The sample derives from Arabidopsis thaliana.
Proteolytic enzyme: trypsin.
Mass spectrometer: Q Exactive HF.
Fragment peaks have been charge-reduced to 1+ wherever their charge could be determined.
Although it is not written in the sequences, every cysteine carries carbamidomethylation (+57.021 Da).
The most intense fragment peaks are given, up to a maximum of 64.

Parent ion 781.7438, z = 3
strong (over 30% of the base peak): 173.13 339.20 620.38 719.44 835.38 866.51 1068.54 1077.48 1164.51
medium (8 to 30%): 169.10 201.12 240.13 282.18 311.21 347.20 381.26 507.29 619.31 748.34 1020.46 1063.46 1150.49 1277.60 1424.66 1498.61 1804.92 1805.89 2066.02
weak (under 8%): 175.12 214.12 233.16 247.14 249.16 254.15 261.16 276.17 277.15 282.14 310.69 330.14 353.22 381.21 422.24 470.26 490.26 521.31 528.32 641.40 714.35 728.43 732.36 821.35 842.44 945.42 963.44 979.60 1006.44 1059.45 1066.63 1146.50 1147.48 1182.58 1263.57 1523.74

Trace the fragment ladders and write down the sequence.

Precursor (3+) at m/z 781.7438: neutral mass 2342.210 Da.

Start at 19.018 (water plus a proton) and follow the y series from the C-terminus:
y1 175.12: +156.10 = R
y2 276.17: +101.05 = T
y3 347.20: +71.03 = A
y4 490.26: +143.06 = E(+14.02)
y5 619.31: +129.05 = E
y6 748.34: +129.03 = E
y7 835.38: +87.04 = S
y8 963.44: +128.06 = Q
y9 1020.46: +57.02 = G
y10 1077.48: +57.02 = G
y11 1164.51: +87.03 = S
y12 1277.60: +113.09 = L/I
y13 1424.66: +147.06 = F
y14 1523.74: +99.08 = V
y ion 1804.92: +281.18 = residues not identified by this step
Beyond the last y ion, up to the whole peptide (MH+): 538.30 = residues not identified by this step

b ions read from the N-terminal end; the starting point is a proton (1.007):
b2 201.12: +200.11 = possibly L/I + S, or T + V (order not shown)
b ion 1066.63: +865.51 = residues not identified by this step

From b 201.12, y 1804.92 and the neutral mass: 338.18 = residues not identified by this step

From these steps alone: (200.11 Da)(338.18 Da)(281.18 Da)VFLSGGQSEEE(me)ATR. Each L may be isoleucine.

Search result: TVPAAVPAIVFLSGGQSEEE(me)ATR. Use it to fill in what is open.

TV weighs 200.116, for the gap of 200.11.
PAAV weighs 338.195, for the gap of 338.18.
PAI weighs 281.174, for the gap of 281.18.
Calculated mass 2342.212 Da; observed 2342.210 Da.

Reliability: strong
Fragment assignments:
  175.12 y1
  276.17 y2
  347.20 y3
  490.26 y4
  619.31 y5
  748.34 y6
  835.38 y7
  963.44 y8
  1020.46 y9
  1077.48 y10
  1164.51 y11
  1277.60 y12
  1424.66 y13
  1523.74 y14
  1804.92 y17
  201.12 b2
  1066.63 b11
  945.42 y8-H2O
  1146.50 y11-H2O
  1147.48 y11-NH3
  422.24 b5-H2O
  521.31 b6-H2O
  173.13 a2
  169.10 internal PA
  233.16 internal FL-CO
  240.13 internal PAA
  247.14 internal VF
  261.16 internal FL
  282.18 internal PAI
  330.14 internal SGGQ
  339.20 internal VPAA
  507.29 internal PAAVPA
  528.32 internal PAIVF
  641.40 internal PAIVFL